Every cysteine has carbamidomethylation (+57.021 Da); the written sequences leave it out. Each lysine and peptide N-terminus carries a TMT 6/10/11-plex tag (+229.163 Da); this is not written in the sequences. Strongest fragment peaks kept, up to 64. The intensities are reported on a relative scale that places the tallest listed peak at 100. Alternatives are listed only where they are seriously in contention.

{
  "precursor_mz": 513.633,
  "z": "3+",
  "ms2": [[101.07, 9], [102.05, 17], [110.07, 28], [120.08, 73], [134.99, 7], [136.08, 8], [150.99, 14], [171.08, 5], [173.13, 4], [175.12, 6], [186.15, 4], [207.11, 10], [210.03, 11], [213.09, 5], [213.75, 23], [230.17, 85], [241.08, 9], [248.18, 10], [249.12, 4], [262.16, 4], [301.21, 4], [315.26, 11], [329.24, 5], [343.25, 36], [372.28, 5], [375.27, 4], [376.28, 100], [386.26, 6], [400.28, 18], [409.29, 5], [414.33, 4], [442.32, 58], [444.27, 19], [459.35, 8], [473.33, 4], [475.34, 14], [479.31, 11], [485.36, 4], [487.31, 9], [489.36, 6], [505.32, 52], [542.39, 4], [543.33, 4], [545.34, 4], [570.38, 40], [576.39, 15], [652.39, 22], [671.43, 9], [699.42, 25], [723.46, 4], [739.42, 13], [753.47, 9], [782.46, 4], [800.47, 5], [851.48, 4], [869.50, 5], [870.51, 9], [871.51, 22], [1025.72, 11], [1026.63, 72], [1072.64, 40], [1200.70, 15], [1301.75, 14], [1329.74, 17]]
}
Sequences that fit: {"IVQETSFEK": "99%"}
Elemental formula: C64[13C]8H117N13[15N]2O21
Monoisotopic mass: 1537.8758 Da
From protein: Sulfotransferase 1C2 (SULT1C2, O00338)
Location: 224-232
Taxon: Homo sapiens
Identified fragments: 376.28: y1, 505.32: y2, 652.39: y3, 739.42: y4, 343.25: b1, 442.32: b2, 570.38: b3, 699.42: b4, 800.47: b5, 487.31: y2-18, 782.46: b5-18, 869.50: b6-18, 315.26: a1, 414.33: a2, 542.39: a3, 671.43: a4, 101.07: imm Q, 102.05: imm E, 120.08: imm F, 230.17: cleaved tag

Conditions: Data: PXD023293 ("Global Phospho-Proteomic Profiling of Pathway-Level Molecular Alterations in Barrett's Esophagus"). The sample comes from Homo sapiens. The digest was prepared with trypsin. Data were collected on Q Exactive HF-X. Charge deconvolution was applied to those fragments whose charge was readable.